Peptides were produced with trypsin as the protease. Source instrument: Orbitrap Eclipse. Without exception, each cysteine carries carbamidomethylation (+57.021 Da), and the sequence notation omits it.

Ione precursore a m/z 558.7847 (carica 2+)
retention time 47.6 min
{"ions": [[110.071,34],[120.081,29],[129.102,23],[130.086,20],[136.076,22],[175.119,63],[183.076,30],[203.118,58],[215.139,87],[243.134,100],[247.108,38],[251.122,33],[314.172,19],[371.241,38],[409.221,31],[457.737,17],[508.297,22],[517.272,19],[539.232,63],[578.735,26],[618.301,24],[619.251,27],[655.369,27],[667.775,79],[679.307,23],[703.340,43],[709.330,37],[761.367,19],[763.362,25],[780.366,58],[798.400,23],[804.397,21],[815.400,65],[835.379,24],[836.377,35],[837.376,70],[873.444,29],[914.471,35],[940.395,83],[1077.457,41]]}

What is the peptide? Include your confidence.
TTVCFHPVR, 0.99

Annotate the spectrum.
110.07 -> imm H, 120.08 -> imm F, 175.12 -> y1, 371.24 -> y3, 457.74 -> y7^2, 508.30 -> y4, 655.37 -> y5, 815.40 -> y6, 914.47 -> y7
Likely interfering peptide: IEVPCHCAGAGDAYR, charge 3, m/z 559.25; its peaks: 243.13 -> b2, 409.22 -> y3, 709.33 -> y7, 780.37 -> y8, 940.40 -> y9, 1077.46 -> y10